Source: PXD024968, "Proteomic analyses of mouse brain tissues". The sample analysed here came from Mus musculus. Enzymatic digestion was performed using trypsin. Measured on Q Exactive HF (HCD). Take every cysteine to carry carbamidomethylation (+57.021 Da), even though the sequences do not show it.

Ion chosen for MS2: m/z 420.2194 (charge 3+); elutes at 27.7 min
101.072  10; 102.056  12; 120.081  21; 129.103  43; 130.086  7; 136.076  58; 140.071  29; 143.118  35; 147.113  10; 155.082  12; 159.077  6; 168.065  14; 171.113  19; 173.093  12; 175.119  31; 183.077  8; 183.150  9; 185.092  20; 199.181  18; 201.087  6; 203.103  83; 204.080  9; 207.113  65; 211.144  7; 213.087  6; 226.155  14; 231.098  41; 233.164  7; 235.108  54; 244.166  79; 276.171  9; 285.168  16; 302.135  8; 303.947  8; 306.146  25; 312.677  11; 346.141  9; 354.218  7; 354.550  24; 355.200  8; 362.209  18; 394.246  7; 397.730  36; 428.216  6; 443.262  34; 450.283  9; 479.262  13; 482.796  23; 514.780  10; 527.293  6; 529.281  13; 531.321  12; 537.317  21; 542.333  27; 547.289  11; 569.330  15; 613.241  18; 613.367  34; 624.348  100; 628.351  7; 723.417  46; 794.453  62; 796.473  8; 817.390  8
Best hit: TEAYAVSSFKR
Confidence: 99%
Formula: C56H87N15O18
Calculated mass: 1257.6354 Da
Error: +0.8 ppm
Explained intensity: 57%
Bonds covered: 8 of 10
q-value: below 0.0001
Source protein: Titin (Ttn, A2ASS6)
Precursor neutral mass: 1257.636 Da
Order not fixed by the main ion series: T1-E2, F9-K10
Labelled peaks: y5 (624.348); a2 (203.103); AY-CO internal (207.113); y7 (794.453); imm. Y (136.076); AY internal (235.108); y6 (723.417); b2 (231.098); y7++ (397.730); AV-CO internal (143.118); y1 (175.119); AYA internal (306.146); y4 (537.317); imm. F (120.081); AV internal (171.113); y6++ (362.209); y8++ (479.262); imm. E (102.056); EA-CO internal (173.093); y5++ (312.677); y9++ (514.780); y3 (450.283); b3 (302.135); EA-H2O internal (183.077); b2-H2O (213.087); EA internal (201.087)
Likely interfering peptide: FKSPSVAVAQPK, charge 3, m/z 420.24; its peaks: y1 (147.113); y2 (244.166); b2 (276.171); y4 (443.262); y5 (542.333); b5 (547.289); y6 (613.367)